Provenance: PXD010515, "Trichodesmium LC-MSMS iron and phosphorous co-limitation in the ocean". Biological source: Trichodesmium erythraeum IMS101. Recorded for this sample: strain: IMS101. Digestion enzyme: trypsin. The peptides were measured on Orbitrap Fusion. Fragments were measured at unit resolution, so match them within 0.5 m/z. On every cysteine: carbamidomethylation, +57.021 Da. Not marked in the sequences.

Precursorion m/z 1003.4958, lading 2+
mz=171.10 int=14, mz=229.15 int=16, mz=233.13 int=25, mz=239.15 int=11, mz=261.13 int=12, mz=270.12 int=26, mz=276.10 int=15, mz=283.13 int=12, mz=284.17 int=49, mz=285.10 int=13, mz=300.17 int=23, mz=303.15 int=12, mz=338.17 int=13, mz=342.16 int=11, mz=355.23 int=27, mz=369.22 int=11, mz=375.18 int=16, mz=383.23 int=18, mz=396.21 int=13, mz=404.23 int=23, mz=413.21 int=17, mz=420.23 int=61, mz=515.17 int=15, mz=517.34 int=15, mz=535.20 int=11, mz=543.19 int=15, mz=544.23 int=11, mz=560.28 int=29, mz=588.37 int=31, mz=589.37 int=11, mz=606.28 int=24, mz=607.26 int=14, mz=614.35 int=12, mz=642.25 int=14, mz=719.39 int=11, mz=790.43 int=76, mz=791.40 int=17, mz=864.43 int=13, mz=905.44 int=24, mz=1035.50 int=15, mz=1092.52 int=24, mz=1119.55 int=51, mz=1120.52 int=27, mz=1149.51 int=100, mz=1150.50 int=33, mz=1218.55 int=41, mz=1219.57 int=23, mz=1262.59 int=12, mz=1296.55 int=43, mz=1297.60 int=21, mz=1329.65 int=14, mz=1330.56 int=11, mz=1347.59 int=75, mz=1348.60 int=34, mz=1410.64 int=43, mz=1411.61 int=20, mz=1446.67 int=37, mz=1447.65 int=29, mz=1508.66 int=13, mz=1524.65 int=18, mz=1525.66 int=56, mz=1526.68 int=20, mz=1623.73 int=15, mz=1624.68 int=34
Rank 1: FLNNAVEVDVDAIADSTGR (99%)
Modified residues: none | Elemental formula: C85H136N24O32 | Calculated mass: 2004.9752 Da | Mass error: +0.9 ppm | From protein: Carbamoyl phosphate synthase large chain (carB, Q110M4) | Protein positions: 759-777 | Organism: Trichodesmium erythraeum | Observed mass: 2004.977 Da | Order taken from the database: F1-L2, N4-A5, D9-V10, S16-R19
Fragment ions: 233.13 is a2, 261.13 is b2, 375.18 is b3, 420.23 is y4, 535.20 is y5, 543.19 is b5-NH3, 560.28 is b5, 606.28 is y6, 642.25 is b6-NH3, 719.39 is y7, 790.43 is y8, 791.40 is y8 isotope, 864.43 is y17-H2O++, 905.44 is y9, 1119.55 is y11, 1120.52 is y11 isotope, 1218.55 is y12, 1219.57 is y12 isotope, 1329.65 is y13-H2O, 1347.59 is y13, 1348.60 is y13 isotope, 1446.67 is y14, 1447.65 is y14 isotope